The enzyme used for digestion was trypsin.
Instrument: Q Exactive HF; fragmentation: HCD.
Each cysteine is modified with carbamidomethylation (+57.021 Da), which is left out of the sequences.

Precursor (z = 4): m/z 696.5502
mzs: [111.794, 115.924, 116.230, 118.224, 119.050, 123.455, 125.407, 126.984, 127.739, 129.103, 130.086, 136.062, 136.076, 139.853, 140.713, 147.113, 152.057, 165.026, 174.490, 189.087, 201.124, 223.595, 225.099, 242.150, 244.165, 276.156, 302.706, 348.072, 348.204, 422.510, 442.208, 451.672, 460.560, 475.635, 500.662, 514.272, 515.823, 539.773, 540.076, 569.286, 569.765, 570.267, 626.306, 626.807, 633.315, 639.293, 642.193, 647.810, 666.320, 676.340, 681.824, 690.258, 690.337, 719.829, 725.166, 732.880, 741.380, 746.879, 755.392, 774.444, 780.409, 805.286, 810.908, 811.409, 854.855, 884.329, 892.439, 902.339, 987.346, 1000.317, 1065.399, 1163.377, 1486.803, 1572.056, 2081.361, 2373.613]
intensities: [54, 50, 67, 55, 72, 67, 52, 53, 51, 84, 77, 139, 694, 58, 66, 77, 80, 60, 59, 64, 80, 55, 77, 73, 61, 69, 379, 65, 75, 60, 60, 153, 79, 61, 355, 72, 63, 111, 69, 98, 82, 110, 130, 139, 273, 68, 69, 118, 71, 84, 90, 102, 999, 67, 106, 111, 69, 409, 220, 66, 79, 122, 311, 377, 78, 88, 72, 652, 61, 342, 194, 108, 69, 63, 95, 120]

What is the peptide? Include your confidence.
- AGIPQHHPPMAQNLQYPDDS(ph)DDEK, probability 99%

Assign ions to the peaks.
mz,ion
147.113,y1
276.156,y2
1000.317,y8
500.662,y8++
1163.377,y9
242.150,b3
741.380,b7
569.286,b11++
633.315,b12++
690.337,b13++
460.560,b13+++
746.879,b14++
810.908,b15++
892.439,b16++
129.103,y1-H2O
130.086,y1-NH3
690.258,y6-H3PO4
805.286,y7-H3PO4
902.339,y8-H3PO4
451.672,y8-H3PO4++
1065.399,y9-H3PO4
681.824,b13-NH3++
639.293,PPMAQN internal
725.166,PDDS(ph)DD internal
136.076,immonium Y
811.409,b15++ 13C